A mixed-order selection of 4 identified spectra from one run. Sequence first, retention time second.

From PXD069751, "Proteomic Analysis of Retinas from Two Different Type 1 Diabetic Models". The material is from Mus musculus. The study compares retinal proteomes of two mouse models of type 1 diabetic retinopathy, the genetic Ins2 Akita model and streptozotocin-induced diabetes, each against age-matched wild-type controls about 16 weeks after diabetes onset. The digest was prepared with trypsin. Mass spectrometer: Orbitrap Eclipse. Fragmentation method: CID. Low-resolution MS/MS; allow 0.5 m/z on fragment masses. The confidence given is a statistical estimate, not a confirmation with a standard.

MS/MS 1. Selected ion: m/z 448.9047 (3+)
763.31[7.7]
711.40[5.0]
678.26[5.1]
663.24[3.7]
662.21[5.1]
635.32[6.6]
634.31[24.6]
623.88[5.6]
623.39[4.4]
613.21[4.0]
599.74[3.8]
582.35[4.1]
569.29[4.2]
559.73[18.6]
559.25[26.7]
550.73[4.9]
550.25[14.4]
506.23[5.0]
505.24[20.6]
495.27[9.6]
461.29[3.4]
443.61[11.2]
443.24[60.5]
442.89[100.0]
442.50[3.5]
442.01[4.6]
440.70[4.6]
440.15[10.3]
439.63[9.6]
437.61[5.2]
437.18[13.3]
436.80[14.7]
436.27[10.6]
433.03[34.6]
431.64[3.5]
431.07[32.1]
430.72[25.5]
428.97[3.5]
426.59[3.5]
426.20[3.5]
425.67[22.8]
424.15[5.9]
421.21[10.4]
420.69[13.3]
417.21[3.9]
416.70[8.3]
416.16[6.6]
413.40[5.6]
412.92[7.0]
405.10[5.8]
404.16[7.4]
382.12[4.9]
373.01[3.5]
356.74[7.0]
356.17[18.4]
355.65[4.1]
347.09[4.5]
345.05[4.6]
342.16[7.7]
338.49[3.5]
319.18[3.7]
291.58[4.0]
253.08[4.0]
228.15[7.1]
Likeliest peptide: VKPVASEETQEK
Estimated confidence: confident
Fragment assignments: 404.16 -> y3 +QEK, 505.24 -> y4 +T, 634.31 -> y5 +E, 763.31 -> y6 +E, 382.12 -> y6++, 425.67 -> y7++ +S, 559.25 -> y10++ +PVA, 623.39 -> y11++ +K, 228.15 -> b2 +VK, 495.27 -> b5 +PVA, 582.35 -> b6 +S, 711.40 -> b7 +E, 356.17 -> b7++, 420.69 -> b8++ +E, 599.74 -> b11++ +TQE, 416.70 -> y7-H2O++, 550.25 -> y10-H2O++, 442.89 -> precursor-H2O+++, 506.23 -> y4 M+1, 635.32 -> y5 M+1
tR = 11.9 min

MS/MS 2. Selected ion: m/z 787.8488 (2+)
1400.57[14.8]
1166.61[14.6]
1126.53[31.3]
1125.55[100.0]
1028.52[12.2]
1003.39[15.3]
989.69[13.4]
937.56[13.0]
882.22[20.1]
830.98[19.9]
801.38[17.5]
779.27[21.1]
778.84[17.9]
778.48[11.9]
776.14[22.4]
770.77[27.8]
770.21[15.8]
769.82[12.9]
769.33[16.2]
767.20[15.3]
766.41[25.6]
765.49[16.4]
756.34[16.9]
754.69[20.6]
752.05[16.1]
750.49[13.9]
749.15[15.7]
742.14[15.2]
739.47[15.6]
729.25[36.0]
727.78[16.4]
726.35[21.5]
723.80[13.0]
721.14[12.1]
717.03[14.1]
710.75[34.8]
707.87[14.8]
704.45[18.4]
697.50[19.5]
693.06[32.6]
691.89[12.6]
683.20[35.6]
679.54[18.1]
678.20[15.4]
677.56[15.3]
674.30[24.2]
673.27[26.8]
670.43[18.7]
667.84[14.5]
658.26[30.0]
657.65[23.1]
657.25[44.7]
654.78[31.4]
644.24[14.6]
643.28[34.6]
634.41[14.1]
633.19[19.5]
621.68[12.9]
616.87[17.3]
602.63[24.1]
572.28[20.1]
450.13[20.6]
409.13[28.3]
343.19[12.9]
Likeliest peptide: SSDC[+57.0215]PNLQTYFSR
Estimated confidence: confident
Fragment assignments: 409.13 -> y3 +FSR, 572.28 -> y4 +Y, 673.27 -> y5 +T, 801.38 -> y6 +Q, 1028.52 -> y8 +NL, 1125.55 -> y9 +P, 643.28 -> y10++ +C[+57.0215], 450.13 -> b4, 1003.39 -> b9, 1166.61 -> b10 +Y, 756.34 -> b7-H2O, 633.19 -> a6, 1400.57 -> y11 or b12, 778.84 -> precursor-H2O++, 1126.53 -> y9 M+1
tR = 40.5 min

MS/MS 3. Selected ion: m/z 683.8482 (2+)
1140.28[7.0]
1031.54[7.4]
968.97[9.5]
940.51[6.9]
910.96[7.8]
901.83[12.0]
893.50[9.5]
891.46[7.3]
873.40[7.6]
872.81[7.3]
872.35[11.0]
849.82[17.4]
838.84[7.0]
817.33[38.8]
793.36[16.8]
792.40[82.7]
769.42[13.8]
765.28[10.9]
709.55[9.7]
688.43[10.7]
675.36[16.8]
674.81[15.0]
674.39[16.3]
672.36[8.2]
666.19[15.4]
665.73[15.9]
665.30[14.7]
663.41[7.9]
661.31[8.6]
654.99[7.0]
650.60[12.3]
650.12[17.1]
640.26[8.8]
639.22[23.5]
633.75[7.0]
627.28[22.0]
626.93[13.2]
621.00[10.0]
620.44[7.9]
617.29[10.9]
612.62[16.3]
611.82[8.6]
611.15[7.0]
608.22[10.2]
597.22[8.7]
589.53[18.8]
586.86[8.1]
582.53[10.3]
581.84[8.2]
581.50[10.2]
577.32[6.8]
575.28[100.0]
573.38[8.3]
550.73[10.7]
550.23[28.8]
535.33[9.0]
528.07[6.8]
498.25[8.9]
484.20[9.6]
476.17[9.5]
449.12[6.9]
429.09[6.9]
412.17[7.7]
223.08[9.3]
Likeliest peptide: FADAAVLETLGPY
Estimated confidence: confident
Fragment assignments: 449.12 -> y4, 550.23 -> y5 +T, 792.40 -> y7 +LE, 891.46 -> y8 +V, 476.17 -> b5, 575.28 -> b6 +V, 688.43 -> b7 +L, 817.33 -> b8 +E, 1031.54 -> b10 +TL, 661.31 -> y6-H2O, 674.81 -> precursor-H2O++, 793.36 -> y7 M+1
tR = 57.1 min

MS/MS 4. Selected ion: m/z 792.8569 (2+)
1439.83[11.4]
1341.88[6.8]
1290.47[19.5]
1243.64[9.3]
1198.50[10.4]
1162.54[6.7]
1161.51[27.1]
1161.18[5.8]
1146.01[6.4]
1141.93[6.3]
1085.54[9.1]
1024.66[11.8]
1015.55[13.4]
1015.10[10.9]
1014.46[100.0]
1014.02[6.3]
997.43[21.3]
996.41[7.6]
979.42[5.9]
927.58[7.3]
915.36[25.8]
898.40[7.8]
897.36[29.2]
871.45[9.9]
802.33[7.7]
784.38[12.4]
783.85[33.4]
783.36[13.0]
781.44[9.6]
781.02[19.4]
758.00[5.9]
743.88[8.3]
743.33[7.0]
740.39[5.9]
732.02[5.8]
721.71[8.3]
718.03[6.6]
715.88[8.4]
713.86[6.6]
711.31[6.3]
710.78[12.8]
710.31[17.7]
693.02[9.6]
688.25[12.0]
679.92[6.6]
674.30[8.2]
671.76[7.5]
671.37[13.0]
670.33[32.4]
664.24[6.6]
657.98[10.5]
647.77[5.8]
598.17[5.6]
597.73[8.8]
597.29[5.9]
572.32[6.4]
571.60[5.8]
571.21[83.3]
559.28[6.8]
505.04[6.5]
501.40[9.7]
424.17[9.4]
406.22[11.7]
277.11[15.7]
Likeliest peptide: ESVQDENLVFEEF
Estimated confidence: confident
Fragment assignments: 424.17 -> y3 +EEF, 571.21 -> y4 +F, 670.33 -> y5 +V, 783.36 -> y6 +L, 897.36 -> y7 +N, 559.28 -> b5, 688.25 -> b6 +E, 802.33 -> b7 +N, 915.36 -> b8 +L, 1014.46 -> b9 +V, 1161.51 -> b10 +F, 1290.47 -> b11 +E, 277.11 -> y2-H2O, 406.22 -> y3-H2O, 996.41 -> b9-H2O, 997.43 -> b9-NH3, 783.85 -> precursor-H2O++, 671.37 -> y5 M+1, 1162.54 -> b10 M+1
tR = 57.1 min